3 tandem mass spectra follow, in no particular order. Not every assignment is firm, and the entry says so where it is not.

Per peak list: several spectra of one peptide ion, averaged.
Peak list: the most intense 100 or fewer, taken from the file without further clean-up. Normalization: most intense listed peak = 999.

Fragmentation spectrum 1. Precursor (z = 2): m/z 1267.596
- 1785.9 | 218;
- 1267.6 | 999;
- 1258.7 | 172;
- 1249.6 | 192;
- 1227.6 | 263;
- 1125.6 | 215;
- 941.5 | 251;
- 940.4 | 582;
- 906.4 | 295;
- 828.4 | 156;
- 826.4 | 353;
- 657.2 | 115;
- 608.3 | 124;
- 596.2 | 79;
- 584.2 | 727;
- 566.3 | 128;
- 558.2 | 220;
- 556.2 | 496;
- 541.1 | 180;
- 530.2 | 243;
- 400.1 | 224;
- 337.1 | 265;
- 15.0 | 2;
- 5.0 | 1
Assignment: GSSANASSSPTGSSETSVDLQTPPAAK - 60%
Fragment assignments:
  584.2 y6
  940.4 y9
  1227.6 y12
  1785.9 y18
  566.3 y6-H2O
  400.1 b5-NH3
  558.2 b7-NH3
  828.4 b10-H2O
  1258.7 precursor-H2O(2+)
  941.5 y9 13C

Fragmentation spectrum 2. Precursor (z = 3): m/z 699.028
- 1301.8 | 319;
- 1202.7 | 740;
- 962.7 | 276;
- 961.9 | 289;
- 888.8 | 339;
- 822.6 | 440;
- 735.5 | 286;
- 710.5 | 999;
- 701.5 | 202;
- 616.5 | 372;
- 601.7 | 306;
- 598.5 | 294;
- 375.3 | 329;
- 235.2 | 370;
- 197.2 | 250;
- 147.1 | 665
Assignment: GDEEILHVHEIIFSTIDK - 90%
Fragment assignments:
  147.1 y1
  375.3 y3
  710.5 y6
  1202.7 y10
  601.7 y10(2+)
  1301.8 y11
  961.9 y16(2+)

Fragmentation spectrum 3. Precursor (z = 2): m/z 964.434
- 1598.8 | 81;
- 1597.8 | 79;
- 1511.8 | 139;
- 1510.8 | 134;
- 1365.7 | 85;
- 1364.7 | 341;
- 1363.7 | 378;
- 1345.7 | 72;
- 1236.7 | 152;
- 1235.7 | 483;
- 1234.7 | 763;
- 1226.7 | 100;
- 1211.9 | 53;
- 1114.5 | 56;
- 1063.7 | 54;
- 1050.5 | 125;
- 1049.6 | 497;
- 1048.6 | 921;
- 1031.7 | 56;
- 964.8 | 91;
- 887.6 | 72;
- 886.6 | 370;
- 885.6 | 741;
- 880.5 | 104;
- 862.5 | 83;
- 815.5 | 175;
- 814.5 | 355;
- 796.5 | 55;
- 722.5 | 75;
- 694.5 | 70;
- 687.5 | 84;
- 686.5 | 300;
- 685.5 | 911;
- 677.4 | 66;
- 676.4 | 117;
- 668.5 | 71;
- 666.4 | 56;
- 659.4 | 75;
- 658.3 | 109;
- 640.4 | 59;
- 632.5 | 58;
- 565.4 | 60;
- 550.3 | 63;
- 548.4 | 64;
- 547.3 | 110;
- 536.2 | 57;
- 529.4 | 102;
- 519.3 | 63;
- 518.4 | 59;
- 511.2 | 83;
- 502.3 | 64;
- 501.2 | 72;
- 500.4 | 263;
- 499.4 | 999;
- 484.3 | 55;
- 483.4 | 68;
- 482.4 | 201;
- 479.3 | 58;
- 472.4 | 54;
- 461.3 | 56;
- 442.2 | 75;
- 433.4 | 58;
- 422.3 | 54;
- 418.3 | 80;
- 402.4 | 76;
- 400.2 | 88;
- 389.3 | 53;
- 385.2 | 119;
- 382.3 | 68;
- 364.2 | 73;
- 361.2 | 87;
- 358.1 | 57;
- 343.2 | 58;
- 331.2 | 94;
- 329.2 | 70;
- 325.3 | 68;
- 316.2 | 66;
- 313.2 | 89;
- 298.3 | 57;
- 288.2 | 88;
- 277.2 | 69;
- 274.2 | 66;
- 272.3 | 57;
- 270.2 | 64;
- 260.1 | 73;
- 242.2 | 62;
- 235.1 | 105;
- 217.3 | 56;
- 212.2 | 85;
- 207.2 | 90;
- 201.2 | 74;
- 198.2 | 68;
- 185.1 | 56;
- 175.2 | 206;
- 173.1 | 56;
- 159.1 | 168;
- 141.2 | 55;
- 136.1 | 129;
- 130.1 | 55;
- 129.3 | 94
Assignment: GTGDSFEWYAEWPNLR - 99%
Fragment assignments:
  175.2 y1
  288.2 y2
  402.4 y3
  499.4 y4
  685.5 y5
  814.5 y6
  885.6 y7
  1048.6 y8
  1234.7 y9
  1363.7 y10
  1510.8 y11
  1597.8 y12
  331.2 b4
  418.3 b5
  565.4 b6
  694.5 b7
  880.5 b8
  1114.5 b10
  270.2 y2-H2O
  385.2 y3-NH3
  482.4 y4-NH3
  668.5 y5-NH3
  796.5 y6-H2O
  1031.7 y8-NH3
  1345.7 y10-H2O
  141.2 b2-H2O
  198.2 b3-H2O
  313.2 b4-H2O
  400.2 b5-H2O
  547.3 b6-H2O
  676.4 b7-H2O
  862.5 b8-H2O
  666.4 a7
  136.1 Imm-Y
  483.4 y4-NH3 13C
  500.4 y4 13C
  677.4 b7-H2O 13C
  686.5 y5 13C
  815.5 y6 13C
  886.6 y7 13C
  1049.6 y8 13C
  1235.7 y9 13C
  1364.7 y10 13C
  1511.8 y11 13C
  1598.8 y12 13C

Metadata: Material from Zea mays was analysed. Spectra were acquired by HCD fragmentation. Expect fragment mass errors of up to 0.5 m/z.